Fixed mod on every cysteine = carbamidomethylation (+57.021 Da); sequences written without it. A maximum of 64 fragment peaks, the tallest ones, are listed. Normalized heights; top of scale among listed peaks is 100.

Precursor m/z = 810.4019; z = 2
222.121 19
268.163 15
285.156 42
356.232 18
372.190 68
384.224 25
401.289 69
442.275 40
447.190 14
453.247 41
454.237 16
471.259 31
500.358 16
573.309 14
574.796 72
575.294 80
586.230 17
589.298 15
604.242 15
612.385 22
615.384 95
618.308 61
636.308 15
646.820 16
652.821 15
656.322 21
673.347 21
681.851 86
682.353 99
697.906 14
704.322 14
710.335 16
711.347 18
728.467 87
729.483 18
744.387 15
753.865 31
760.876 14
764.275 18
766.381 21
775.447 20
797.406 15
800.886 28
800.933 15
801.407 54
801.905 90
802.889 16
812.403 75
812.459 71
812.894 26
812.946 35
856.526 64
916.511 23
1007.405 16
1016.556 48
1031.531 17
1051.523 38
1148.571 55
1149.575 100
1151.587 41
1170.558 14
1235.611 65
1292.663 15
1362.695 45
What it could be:
1) LSDCQCQIDVLLR (confidence 99%)
Formula: C66H114N20O23S2
Calculated monoisotopic mass: 1618.7807 Da
Intensity explained: 27%
Bond coverage: 9 of 12
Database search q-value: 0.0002
Order not shown by the fragments: C4-Q5, L11-R13
Peak assignments: 401.289 y3, 500.358 y4, 615.384 y5, 728.467 y6, 856.526 y7, 1016.556 y8, 652.821 y10^2, 710.335 y11^2, 753.865 y12^2, 604.242 b5, 764.275 b6, 586.230 b5-H2O, 801.407 prec-H2O^2, 801.905 prec-H2O^2+i

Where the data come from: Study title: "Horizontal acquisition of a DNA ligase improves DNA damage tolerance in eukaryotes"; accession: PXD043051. Material from Adineta vaga was analysed. Recorded for this sample: material: whole animal soluble protein extract. For digestion, trypsin was used. Instrument for these spectra: timsTOF Pro.